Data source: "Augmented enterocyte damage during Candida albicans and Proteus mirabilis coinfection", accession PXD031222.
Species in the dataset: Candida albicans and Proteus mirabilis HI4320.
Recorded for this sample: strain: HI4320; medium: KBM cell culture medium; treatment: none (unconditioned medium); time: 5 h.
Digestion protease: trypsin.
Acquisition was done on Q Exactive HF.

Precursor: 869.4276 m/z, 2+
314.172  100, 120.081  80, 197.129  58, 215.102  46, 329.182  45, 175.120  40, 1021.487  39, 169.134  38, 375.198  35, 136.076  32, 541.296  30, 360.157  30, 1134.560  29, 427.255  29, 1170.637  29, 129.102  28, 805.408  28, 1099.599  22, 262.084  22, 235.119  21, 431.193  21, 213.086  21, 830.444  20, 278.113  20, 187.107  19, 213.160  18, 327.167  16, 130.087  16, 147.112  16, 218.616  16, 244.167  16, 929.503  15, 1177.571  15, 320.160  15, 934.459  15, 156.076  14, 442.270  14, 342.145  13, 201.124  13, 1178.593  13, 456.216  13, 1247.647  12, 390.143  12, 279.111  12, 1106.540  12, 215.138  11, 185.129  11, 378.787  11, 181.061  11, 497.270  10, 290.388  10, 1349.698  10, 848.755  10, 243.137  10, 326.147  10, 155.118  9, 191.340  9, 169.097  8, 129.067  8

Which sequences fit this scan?
M(+15.99)NQTLLSEFGSPLER
Estimated confidence: firm, 99%

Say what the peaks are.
{"175.12": "y(1)", "805.41": "y(7)", "934.46": "y(8)", "1021.49": "y(9)", "1134.56": "y(10)", "1247.65": "y(11)", "262.08": "b(2)", "390.14": "b(3)", "497.27": "y(4)-NH3", "326.15": "b(3)-CH4SO", "120.08": "imm F"}

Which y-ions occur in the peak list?
y1, y7, y8, y9, y10 and y11.

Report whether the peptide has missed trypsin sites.
Zero missed sites.